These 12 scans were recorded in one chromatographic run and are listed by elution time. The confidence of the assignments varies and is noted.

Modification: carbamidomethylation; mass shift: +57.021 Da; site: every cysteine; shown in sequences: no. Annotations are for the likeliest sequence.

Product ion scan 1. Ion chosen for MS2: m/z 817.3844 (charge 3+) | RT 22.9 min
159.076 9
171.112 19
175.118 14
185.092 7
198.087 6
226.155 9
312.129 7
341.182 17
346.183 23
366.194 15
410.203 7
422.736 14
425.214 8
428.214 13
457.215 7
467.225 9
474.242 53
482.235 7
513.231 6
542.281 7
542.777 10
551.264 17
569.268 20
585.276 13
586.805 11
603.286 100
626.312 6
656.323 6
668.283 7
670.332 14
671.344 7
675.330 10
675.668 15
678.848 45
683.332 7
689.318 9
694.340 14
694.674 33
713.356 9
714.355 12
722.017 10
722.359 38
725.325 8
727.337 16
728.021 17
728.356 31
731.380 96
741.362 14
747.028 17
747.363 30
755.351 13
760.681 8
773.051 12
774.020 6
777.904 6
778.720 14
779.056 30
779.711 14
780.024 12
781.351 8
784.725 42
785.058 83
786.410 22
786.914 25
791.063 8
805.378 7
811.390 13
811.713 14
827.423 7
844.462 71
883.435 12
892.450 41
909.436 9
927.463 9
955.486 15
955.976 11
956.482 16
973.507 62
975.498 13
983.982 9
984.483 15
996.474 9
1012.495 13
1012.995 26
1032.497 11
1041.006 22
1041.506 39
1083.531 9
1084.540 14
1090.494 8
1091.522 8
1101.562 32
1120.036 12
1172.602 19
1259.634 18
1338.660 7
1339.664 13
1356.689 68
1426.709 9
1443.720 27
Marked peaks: y1 +R 175.118, y3 +GN 346.183, y4 +Q 474.242, y5 +E 603.286, y6 +K 731.380, y6++ 366.194, y7 +L 844.462, y7++ 422.736, y8 +E 973.507, y9 +Q 1101.562, y10 +A 1172.602, y10++ 586.805, y11 +S 1259.634, y12 +P 1356.689, y12++ 678.848, y13 +S 1443.720, y13++ 722.359, y14++ +K 786.410, y16++ +PD 892.450, y22+++ 760.681, b2 +LG 171.112, y4-NH3 457.215, y5-H2O 585.276, y6-NH3 714.355, y8-NH3 956.482, y9-NH3 1084.540, y9-H2O++ 542.281, y9-NH3++ 542.777, y12-NH3 1339.664, y12-NH3++ 670.332, y14-NH3++ 777.904, y19-H3PO4++ 983.982, y20-H3PO4++ 1012.495, y21-H3PO4++ 1041.006, y22-H3PO4++ 1091.522, y23-H3PO4++ 1120.036, b6-H2O 425.214, b7-H2O 482.235, b8-H3PO4 569.268, b10-H3PO4 781.351, b11-H3PO4 909.436, b12-H3PO4 996.474, b22-H3PO4++ 1032.497, prec-H3PO4+++ 784.725, prec-NH3+++ 811.713, int GT 159.076, int SP 185.092, int PDK 341.182, int PDKS 428.214, int PSAQE 513.231, int PSAQEL 626.312, prec-H3PO4+++ M+1 785.058, y14++ M+1 786.914, y19-H3PO4++ M+1 984.483, y20-H3PO4++ M+1 1012.995, y21-H3PO4++ M+1 1041.506
Peptide call: LGTGGGGS[Phospho]PDKSPSAQELKEQGNR
Assignment confidence: very strong
PTMs: phosphorylation on S8; Precursor mass error: +3.2 ppm; Source protein: E3 ubiquitin-protein ligase CHIP (Stub1, Q9WUD1); Measured neutral mass: 2449.131 Da

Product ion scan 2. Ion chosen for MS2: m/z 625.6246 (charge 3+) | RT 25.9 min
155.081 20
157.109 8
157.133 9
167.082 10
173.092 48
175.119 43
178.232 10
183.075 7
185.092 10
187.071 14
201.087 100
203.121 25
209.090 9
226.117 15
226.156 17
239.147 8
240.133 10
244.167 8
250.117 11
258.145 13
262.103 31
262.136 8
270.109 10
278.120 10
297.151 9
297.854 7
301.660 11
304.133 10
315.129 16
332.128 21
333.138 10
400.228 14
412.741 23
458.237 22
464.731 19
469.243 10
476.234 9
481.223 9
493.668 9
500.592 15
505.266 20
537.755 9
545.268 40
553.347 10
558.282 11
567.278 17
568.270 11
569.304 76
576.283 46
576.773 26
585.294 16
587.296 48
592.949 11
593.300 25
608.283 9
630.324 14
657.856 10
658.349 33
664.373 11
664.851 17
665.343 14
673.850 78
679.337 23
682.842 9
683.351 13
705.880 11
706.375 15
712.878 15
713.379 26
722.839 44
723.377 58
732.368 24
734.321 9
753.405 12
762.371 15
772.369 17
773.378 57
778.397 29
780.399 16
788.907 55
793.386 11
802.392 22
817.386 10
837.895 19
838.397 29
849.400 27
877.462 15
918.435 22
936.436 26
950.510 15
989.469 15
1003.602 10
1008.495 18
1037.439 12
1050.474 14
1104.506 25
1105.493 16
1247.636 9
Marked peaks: y1 +R 175.119, y5 569.304, y12++ 722.839, y13++ +V 772.369, y14++ +M 837.895, b2 +AE 201.087, b3 +M 332.128, y1-H2O 157.109, y12-H3PO4++ 673.850, y13-H3PO4++ 723.377, y14-H3PO4++ 788.907, b2-H2O 183.075, a2 173.092, a3 304.133, y14++ M+1 838.397
Peptide call: AEMVSTNIRHS[Phospho]PPAER
Assignment confidence: weak
Other possibilities: AEMVST[Phospho]NIRHSPPAER, very weak
Positional isomers that this scan does not fully resolve.
Source protein: Calmodulin-binding transcription activator 1 (Camta1, A2A891); Measured neutral mass: 1873.852 Da
Likely co-fragmented peptide: KQNDVFGEADQ, charge 2, m/z 625.79; its peaks: y2 262.103, y3 333.138, b6 732.368, b8 918.435, b9 989.469

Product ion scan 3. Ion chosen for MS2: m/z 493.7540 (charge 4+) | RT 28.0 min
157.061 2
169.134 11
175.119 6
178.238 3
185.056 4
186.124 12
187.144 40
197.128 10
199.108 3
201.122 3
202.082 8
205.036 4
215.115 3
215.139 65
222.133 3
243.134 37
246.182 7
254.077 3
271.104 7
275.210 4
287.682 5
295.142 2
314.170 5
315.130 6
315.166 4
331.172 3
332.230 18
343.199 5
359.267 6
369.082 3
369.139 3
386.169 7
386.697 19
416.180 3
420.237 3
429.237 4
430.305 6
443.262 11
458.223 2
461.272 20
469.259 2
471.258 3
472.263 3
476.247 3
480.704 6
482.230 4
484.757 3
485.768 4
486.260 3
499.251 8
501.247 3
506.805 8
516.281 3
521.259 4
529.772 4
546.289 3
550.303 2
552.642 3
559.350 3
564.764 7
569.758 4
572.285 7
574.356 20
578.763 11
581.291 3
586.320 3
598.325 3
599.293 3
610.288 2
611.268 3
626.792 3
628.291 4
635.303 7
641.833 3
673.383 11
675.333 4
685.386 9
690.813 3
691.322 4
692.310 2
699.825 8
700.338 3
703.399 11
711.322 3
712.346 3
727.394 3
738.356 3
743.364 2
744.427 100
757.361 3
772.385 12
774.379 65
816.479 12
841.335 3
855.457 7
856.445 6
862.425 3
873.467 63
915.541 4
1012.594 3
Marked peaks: y2 +KK 275.210, y3 +G 332.230, y4 +E 461.272, y5 +L 574.356, y5++ 287.682, y6 +E 703.399, y7 +L 816.479, y8 +V 915.541, y9 +P 1012.594, y9++ 506.805, b2 +SN 202.082, b3 +S[Phospho] 369.082, b8++ 480.704, b10++ +PV 578.763, b11++ +L 635.303, b12++ +E 699.825, y4-H2O 443.262, y4-H2O++ 222.133, y6-H2O 685.386, y6-H2O++ 343.199, b2-NH3 185.056, b3-H3PO4 271.104, b7-H2O 841.335, b8-H3PO4 862.425, b10-H3PO4++ 529.772, b10-H2O++ 569.758, b11-H3PO4++ 586.320, b11-NH3++ 626.792, b12-H2O++ 690.813, prec-H3PO4++++ 469.259, int EGK 315.166
Peptide call: SNS[Phospho]PQKHTPVLELEGKK
Assignment confidence: strong
Other possibilities: SNSPQKHT[Phospho]PVLELEGKK, very weak
Positional isomers that this scan does not fully resolve.
PTMs: phosphorylation on S3; Precursor mass error: +2.1 ppm; Source protein: Adenylyl cyclase-associated protein 2 (Cap2, Q9CYT6); Measured neutral mass: 1970.987 Da

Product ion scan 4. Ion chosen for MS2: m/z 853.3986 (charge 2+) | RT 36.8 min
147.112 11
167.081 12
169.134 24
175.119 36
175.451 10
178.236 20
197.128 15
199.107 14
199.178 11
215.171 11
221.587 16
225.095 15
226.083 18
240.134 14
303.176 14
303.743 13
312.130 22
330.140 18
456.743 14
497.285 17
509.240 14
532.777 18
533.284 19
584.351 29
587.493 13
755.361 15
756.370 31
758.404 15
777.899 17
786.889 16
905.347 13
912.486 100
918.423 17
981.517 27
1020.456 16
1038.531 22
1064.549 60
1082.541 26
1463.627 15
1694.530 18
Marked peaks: y1 +R 175.119, y2 +Q 303.176, y5 +PLA 584.351, y7 +SS 758.404, y9 +PG 912.486, y9++ 456.743, b3 +QNS 330.140, y10-H3PO4 981.517, y11-H3PO4 1082.541, b2-H2O 225.095, b2-NH3 226.083, b3-H2O 312.130, b5-NH3 509.240, int PV-CO 169.134, int PV 197.128
Peptide call: QNSPVTS[Phospho]PGSSPLAQR
Assignment confidence: strong
PTMs: phosphorylation on S7; Precursor mass error: -0.3 ppm; Source protein: E3 ubiquitin-protein ligase CBL-B (Cblb, Q3TTA7); Measured neutral mass: 1704.783 Da

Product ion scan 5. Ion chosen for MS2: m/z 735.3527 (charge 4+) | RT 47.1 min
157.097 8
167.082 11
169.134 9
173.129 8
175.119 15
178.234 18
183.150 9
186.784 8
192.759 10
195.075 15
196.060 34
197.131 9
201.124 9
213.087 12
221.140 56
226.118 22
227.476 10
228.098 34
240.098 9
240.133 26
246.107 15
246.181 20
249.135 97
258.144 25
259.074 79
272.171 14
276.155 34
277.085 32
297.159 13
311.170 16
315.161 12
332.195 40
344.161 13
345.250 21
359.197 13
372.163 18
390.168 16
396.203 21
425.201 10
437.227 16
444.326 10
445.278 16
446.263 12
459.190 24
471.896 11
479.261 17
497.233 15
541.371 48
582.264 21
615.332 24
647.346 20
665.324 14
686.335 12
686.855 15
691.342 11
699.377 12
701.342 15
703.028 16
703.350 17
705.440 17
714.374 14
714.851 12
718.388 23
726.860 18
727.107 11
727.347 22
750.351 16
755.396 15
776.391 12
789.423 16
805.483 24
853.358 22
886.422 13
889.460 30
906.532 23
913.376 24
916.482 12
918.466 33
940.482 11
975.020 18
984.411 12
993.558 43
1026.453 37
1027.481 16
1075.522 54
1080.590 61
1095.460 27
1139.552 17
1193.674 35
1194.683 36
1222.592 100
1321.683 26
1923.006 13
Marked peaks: y2 +KE 276.155, y4 +AV 446.263, y8 889.460, b3 +APA 240.133, b6 +PAA 479.261, b8 +PA 647.346, b9 +A 718.388, b10 +A 789.423, b11 +E 918.466, y2-H2O 258.144, y6-NH3 615.332
Peptide call: APAPAAPAAAEPQAEAPAAAAS[Phospho]SEQSVAVKE
Assignment confidence: weak
Other possibilities: APAPAAPAAAEPQAEAPAAAASS[Phospho]EQSVAVKE, very weak
Positional isomers that this scan does not fully resolve.
Source protein: Brain acid soluble protein 1 (Basp1, Q91XV3); Measured neutral mass: 2937.382 Da
Likely co-fragmented peptide: EM[Oxidation]LSSTTYPVVVK, charge 2, m/z 735.38; its peaks: y2 246.181, b2 277.085, y3 345.250, b3 390.168, y5 541.371, y7 805.483, y8 906.532, y9 993.558, y10 1080.590, y11 1193.674

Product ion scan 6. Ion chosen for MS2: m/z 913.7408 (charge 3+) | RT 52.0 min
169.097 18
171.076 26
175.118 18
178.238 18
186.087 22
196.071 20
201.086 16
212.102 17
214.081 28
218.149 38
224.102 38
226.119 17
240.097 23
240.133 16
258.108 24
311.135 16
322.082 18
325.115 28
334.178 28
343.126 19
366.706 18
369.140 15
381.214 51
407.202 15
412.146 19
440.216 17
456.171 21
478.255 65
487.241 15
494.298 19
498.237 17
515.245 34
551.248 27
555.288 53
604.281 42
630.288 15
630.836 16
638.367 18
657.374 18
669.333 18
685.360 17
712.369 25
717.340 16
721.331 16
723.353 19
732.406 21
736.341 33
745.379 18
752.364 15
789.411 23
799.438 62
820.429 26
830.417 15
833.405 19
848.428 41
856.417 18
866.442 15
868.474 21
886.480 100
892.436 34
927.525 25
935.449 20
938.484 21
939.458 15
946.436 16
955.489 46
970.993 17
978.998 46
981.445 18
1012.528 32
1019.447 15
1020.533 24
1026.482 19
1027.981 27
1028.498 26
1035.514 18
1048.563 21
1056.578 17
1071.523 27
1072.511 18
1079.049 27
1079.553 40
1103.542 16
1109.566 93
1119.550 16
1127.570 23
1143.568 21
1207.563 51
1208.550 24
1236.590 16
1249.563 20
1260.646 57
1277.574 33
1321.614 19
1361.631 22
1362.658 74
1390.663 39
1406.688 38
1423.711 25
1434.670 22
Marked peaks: y2 +AK 218.149, y3 +Y 381.214, y4 +I 494.298, y6 +HT 732.406, y6++ 366.706, y8 +PG 886.480, y11 +PGS[Phospho] 1207.563, y11++ 604.281, y19++ 1027.981, y8-H2O 868.474, y9-H3PO4 955.489, y9-H3PO4++ 478.255, y10-H3PO4 1012.528, y11-H3PO4 1109.566, y11-H3PO4++ 555.288, y19-H3PO4++ 978.998, y21-H3PO4++ 1079.049, y22-H3PO4++ 1143.568, b2-H3PO4 171.076, b3-H3PO4 258.108, b13-H3PO4 1321.614, b14-H3PO4 1434.670, int PGS[Phospho] 322.082, int YSR 407.202, int PGHTIY 669.333, y21-H3PO4++ M+1 1079.553
Peptide call: TS[Phospho]SESIYSRPGSSIPGS[Phospho]PGHTIYAK
Assignment confidence: moderate
Other possibilities: T[Phospho]SSESIYSRPGSSIPGS[Phospho]PGHTIYAK, very weak; TSS[Phospho]ESIYSRPGSSIPGS[Phospho]PGHTIYAK, very weak
Positional isomers that this scan does not fully resolve.
Source protein: Actin-binding LIM protein 1 (Ablim1, Q8K4G5); Measured neutral mass: 2738.201 Da

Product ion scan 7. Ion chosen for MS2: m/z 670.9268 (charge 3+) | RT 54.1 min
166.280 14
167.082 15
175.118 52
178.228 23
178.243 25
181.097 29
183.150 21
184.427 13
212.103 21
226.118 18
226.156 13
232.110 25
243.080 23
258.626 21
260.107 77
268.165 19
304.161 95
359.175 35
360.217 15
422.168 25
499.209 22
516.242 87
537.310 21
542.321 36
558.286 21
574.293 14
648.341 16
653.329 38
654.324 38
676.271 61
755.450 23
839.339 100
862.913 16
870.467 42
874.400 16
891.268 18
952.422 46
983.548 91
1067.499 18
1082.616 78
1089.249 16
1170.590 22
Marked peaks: y1 +R 175.118, y2 +E 304.161, y4 +PD 516.242, y4++ 258.626, y5 +C 676.271, y6 +Y 839.339, y7 +L 952.422, b7 891.268, y4-NH3 499.209
Peptide call: GDIY[Phospho]CSDPALYCPDER
Assignment confidence: weak
Other possibilities: GDIYCS[Phospho]DPALYCPDER, weak
Positional isomers that this scan does not fully resolve.
Source protein: Brain-enriched guanylate kinase-associated protein (Begain, Q68EF6); Measured neutral mass: 2009.759 Da
Likely co-fragmented peptide: VCVLDVNPQAVK, charge 2, m/z 671.37; its peaks: b2 260.107, b3 359.175, y8 870.467, y9 983.548, y10 1082.616

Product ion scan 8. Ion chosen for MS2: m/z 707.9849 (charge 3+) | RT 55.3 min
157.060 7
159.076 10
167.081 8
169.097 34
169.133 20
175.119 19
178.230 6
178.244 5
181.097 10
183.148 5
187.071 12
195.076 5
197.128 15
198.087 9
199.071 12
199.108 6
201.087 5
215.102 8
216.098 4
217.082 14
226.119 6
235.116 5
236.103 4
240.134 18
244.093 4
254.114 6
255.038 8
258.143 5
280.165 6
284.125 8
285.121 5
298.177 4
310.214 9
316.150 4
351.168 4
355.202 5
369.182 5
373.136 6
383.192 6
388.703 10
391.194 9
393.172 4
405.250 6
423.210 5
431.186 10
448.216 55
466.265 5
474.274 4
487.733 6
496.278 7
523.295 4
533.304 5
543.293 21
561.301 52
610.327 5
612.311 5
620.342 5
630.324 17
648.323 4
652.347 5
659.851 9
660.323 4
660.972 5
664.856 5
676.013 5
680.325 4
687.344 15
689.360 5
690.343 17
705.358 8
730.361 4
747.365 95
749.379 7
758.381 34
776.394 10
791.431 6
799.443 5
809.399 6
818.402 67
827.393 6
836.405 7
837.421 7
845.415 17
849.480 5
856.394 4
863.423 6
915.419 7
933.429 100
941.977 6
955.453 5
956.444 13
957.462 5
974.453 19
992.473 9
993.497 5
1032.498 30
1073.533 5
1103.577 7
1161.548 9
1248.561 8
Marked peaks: y1 +R 175.119, y3 +SE 391.194, y4 +G 448.216, y5 +L 561.301, y6 +E 690.343, y7 +G 747.365, y8 +A 818.402, y9 +D 933.429, y10 +V 1032.498, y11 +E 1161.548, b2 +SS[Phospho] 255.038, y4-NH3 431.186, y4-NH3++ 216.098, y5-H2O 543.293, y9-H2O 915.419, b2-H3PO4 157.060, b3-H3PO4 254.114, b4-H3PO4 351.168, b8-H3PO4 705.358, b9-H3PO4 776.394, b10-H3PO4 863.423, b11-H3PO4 992.473, int AS 159.076, int DA 187.071, int SE-H2O 199.071, int VD 215.102, int SE 217.082, int LSG-H2O 240.134, int DAG 244.093, int LSG 258.143, int PLS-H2O 280.165, int PLS 298.177, int SEV 316.150, int DAGE 373.136, int PPPL 405.250
Peptide call: SS[Phospho]PPPLSGASEVDAGELGSER
Assignment confidence: moderate
Other possibilities: S[Phospho]SPPPLSGASEVDAGELGSER, very weak; SSPPPLS[Phospho]GASEVDAGELGSER, very weak
Positional isomers that this scan does not fully resolve.
Source protein: Protein C-mannosyl-transferase DPY19L1 (Dpy19l1, A6X919); Measured neutral mass: 2120.933 Da

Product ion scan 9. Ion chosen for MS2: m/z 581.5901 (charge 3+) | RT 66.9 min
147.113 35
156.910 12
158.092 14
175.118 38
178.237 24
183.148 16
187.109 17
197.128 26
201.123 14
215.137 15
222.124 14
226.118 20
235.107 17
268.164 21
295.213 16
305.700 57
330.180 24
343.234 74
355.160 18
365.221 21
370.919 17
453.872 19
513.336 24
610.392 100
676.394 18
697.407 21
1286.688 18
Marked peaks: y1 +K 147.113, y3 +PV 343.234, y5 +GL 513.336, y6 +P 610.392, y6++ 305.700, b2 +FS 235.107, b3-H2O 330.180, int PV 197.128, int SI 201.123, int PGL 268.164, int PGLP 365.221
Peptide call: FSIGSDEDDS[Phospho]PGLPVK
Assignment confidence: weak
Other possibilities: FSIGS[Phospho]DEDDSPGLPVK, very weak
Positional isomers that this scan does not fully resolve.
Source protein: Anion exchange protein 3 (Slc4a3, P16283); Measured neutral mass: 1741.748 Da

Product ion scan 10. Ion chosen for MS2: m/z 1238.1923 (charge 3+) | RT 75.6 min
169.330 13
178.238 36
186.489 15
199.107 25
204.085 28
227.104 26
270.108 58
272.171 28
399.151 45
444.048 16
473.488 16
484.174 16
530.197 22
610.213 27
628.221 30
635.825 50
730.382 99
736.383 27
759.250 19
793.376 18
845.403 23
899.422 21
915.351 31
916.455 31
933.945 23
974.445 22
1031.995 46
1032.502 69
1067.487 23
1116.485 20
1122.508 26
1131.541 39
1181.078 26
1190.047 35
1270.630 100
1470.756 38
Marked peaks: y2 +PR 272.171, y7 730.382, y8 +D 845.403, y9 +A 916.455, y12 +PEK 1270.630, y12++ 635.825, y14 +SL 1470.756, y17++ +PDD 899.422, b7 628.221, b8 +M 759.250, b10 +GV 915.351, y18-H3PO4++ 933.945, y20-H3PO4++ 1031.995, b7-H2O 610.213, int PE-CO 199.107, int PE 227.104, int GDP 270.108, int PGDE 399.151, y20-H3PO4++ M+1 1032.502
Peptide call: GGDPGDEMGVLEVES[Phospho]PVS[Phospho]PDDSLPEKADGTVNSPR
Assignment confidence: strong
PTMs: phosphorylation on S15 and phosphorylation on S18; Precursor mass error: +0.4 ppm; Source protein: TBC1 domain family member 4 (Tbc1d4, Q8BYJ6); Measured neutral mass: 3711.555 Da

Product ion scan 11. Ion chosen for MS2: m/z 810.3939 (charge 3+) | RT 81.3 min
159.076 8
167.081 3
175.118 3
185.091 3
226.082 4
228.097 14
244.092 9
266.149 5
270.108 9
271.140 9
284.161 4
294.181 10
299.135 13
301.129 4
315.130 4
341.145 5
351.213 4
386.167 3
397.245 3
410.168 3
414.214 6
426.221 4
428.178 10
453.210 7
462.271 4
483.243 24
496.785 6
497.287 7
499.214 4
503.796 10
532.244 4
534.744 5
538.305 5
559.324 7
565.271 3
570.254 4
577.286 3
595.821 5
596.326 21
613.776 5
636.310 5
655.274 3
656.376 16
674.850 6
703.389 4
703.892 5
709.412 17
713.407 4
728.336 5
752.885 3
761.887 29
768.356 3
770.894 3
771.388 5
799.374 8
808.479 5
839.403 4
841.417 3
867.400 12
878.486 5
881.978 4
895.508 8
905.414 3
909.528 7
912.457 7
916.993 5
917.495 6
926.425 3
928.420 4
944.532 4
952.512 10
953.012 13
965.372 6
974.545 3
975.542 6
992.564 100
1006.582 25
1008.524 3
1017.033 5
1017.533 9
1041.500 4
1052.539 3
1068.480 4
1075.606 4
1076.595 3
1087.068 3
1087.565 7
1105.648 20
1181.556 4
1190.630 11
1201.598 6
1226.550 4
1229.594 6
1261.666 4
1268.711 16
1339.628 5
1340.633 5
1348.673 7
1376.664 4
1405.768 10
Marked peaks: y1 +R 175.118, y4 +GHG 426.221, y5 +G 483.243, y6 +I 596.326, y7 +L 709.412, y8 +V 808.479, y9 +S 895.508, y10 +P 992.564, y10++ 496.785, y11 +I 1105.648, y12 +Y 1268.711, y13 +H 1405.768, y13++ 703.389, y17++ 916.993, y18++ +A 952.512, y19++ +E 1017.033, b2 +SA 159.076, y9-NH3 878.486, y10-H2O 974.545, y10-NH3 975.542, y19-NH3++ 1008.524, y21-H3PO4++ 1087.068, b3-H3PO4 228.097, b4-H3PO4 299.135, b5-H3PO4 428.178, b6-H3PO4 499.214, b7-H3PO4 570.254, b10-H3PO4 926.425, b11-H3PO4++ 532.244, b12-H3PO4 1226.550, b12-H3PO4++ 613.776, b13-H3PO4 1339.628, int PS-H2O 167.081, int PS 185.091, int NE-H2O 226.082, int NE 244.092, int PSV-H2O 266.149, int PSV 284.161, int HY 301.129, int ANE 315.130, int EAAN 386.167, int IPSV 397.245, int IHY 414.214, y10++ M+1 497.287, y13++ M+1 703.892, y17++ M+1 917.495, y18++ M+1 953.012, y19++ M+1 1017.533, y21-H3PO4++ M+1 1087.565, b13-H3PO4 M+1 1340.633
Peptide call: SAS[Phospho]AEAANEIHYIPSVLIGGHGR
Assignment confidence: strong
PTMs: phosphorylation on S3; Precursor mass error: +2.6 ppm; Source protein: Astrotactin-1 (Astn1, Q61137); Measured neutral mass: 2428.160 Da

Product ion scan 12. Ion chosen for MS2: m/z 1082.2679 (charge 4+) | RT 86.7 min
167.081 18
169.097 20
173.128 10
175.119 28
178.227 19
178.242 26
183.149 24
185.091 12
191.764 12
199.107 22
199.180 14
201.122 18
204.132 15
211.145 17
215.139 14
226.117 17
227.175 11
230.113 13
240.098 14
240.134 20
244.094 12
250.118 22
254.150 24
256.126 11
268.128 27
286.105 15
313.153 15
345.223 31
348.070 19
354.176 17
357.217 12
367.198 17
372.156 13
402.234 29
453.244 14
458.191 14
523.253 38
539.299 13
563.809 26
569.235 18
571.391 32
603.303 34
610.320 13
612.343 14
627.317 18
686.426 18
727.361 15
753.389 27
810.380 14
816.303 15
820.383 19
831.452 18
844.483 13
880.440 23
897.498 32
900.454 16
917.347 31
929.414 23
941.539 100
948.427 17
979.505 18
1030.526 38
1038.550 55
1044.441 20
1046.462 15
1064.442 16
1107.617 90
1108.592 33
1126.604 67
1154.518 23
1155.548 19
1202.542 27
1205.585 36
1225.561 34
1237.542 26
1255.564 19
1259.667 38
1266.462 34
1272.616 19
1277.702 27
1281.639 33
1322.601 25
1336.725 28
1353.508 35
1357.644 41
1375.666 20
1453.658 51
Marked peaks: y2 +GK 204.132, y4 +PT 402.234, y5 +S[Phospho] 569.235, y7 +CS 816.303, y8 +T 917.347, y11 +SDF 1266.462, y12 +S 1353.508, b2 +LL 227.175, b8 897.498, b10 +TQ 1126.604, b10++ 563.809, b11++ +P 612.343, b12 +L 1336.725, b10-H2O 1108.592, b24-NH3++ 1272.616, a2 199.180
Peptide call: LLEKNEGITQPLPDSPKPMGTDQAIDALSSDFTCSS[Phospho]PTGK
Assignment confidence: moderate
Other possibilities: LLEKNEGITQPLPDSPKPMGTDQAIDALSSDFTCS[Phospho]SPTGK, very weak
Positional isomers that this scan does not fully resolve.
Source protein: Calpastatin (Cast, P51125); Measured neutral mass: 4325.042 Da

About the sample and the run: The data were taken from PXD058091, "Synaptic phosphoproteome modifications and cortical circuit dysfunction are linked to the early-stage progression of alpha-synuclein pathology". This one is from Mus musculus. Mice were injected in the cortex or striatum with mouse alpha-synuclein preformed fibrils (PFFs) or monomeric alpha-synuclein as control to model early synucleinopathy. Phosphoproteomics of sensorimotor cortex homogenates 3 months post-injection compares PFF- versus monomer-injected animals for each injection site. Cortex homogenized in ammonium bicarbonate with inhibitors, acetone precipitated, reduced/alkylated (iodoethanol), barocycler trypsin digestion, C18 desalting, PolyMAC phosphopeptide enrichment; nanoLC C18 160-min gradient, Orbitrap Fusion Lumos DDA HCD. Conditions of this sample: strain: C57; material: sensorimotor cortex homogenate; treatment: alpha-synuclein preformed fibrils; time: 3 months post-injection; extract: phosphopeptide enrichment (PolyMAC). Proteins were proteolysed with trypsin. Instrument = Orbitrap Fusion Lumos; fragmentation = HCD.